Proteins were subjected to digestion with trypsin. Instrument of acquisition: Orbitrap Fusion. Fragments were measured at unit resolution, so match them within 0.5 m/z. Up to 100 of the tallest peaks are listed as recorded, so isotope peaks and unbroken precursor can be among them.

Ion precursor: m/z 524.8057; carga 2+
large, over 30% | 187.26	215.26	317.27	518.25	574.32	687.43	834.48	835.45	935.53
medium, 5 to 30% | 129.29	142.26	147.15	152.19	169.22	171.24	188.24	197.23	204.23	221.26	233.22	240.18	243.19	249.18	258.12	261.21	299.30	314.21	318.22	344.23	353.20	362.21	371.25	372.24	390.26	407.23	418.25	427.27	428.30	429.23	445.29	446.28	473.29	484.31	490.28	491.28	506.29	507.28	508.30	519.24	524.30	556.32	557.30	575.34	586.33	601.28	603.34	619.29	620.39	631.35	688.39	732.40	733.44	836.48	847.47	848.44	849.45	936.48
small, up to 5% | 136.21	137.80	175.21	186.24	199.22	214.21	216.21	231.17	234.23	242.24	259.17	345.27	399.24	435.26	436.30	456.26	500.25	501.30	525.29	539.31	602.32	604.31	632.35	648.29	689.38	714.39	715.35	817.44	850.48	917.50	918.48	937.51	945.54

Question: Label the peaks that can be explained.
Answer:
y1 147.15
a2 187.26
b2-H2O 197.23
y2 204.23
b2 215.26
y3 317.27
b3-H2O 344.23
b3 362.21
y4-H2O 427.27
y4-NH3 428.30
y4-NH3 isotope 429.23
y4 445.29
y4 isotope 446.28
y5-H2O 556.32
y5 574.32
y5 isotope 575.34
b5-H2O 586.33
y6 687.43
y6 isotope 688.39
b6-H2O 714.39
b6-NH3 715.35
b6 732.40
y7 834.48
y7 isotope 835.45
y8-H2O 917.50
y8-NH3 918.48
y8 935.53
y8 isotope 936.48

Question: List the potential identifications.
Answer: {"ITFLEQIGK": 0.99}

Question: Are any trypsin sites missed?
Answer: None present.

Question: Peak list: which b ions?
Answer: b2, b3 and b6.

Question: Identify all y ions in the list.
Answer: y1, y2, y3, y4, y5, y6, y7 and y8.

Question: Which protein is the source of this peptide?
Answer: ATP synthase subunit delta (atpH, Q112Z5), residues 89 to 97.